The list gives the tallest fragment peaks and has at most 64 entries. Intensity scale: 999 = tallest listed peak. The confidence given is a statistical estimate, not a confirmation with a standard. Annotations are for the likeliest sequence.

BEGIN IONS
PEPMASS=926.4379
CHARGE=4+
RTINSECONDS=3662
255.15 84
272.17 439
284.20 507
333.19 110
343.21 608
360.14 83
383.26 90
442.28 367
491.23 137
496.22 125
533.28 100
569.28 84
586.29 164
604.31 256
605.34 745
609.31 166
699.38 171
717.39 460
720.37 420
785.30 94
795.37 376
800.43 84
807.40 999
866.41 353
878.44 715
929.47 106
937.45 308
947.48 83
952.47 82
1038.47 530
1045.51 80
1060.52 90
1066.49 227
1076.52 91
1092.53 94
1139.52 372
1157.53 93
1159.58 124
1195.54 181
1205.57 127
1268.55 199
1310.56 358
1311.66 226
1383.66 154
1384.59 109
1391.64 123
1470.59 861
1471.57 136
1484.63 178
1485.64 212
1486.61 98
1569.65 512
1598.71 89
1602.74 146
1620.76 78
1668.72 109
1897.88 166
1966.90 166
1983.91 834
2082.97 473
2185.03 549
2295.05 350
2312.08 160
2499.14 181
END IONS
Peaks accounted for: 272.17 [y2 +PR], 343.21 [y3 +A], 442.28 [y4 +V], 605.34 [y5 +Y], 720.37 [y6 +D], 807.40 [y7 +S], 878.44 [y8 +A], 1038.47 [y9 +C[+57.0215]], 1139.52 [y10 +T], 1268.55 [y11 +E], 1484.63 [y13 +TD], 1983.91 [y18], 2082.97 [y19 +V], 2312.08 [y21 +QT], 533.28 [b5], 604.31 [b6 +A], 717.39 [b7 +I], 947.48 [b9 +TE], 1076.52 [b10 +E], 1205.57 [b11 +E], 255.15 [y2-NH3], 2295.05 [y21-NH3], 586.29 [b6-H2O], 699.38 [b7-H2O], 800.43 [b8-H2O], 929.47 [b9-H2O], 1602.74 [b15-NH3], 360.14 [int(TEE)], 1485.64 [y13 iso1]
Rank 1: IGSQFAITEEENAQTVSGNKLTDETC[+57.0215]ASDYVAPR isolated at M+1 (85%)
Modifications: carbamidomethylation on C26; Molecular formula: C155H245N43O60S; Bonds covered: 20 of 33; Source protein: Pyrroloquinoline quinone-dependent pyranose dehydrogenase beta-propeller domain-containing protein (SMACR_09305, A0A8S8ZWW0); Position in protein: 295-328

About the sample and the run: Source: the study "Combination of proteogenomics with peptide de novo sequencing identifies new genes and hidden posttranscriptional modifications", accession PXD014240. Origin (species): Sordaria macrospora. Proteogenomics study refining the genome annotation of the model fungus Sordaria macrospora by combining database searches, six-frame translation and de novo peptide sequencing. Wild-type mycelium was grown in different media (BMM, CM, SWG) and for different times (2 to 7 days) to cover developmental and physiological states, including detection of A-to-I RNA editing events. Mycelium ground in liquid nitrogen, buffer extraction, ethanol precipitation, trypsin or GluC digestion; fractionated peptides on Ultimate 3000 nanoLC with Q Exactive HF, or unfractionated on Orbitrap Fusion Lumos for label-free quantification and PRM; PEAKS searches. Enzyme: trypsin.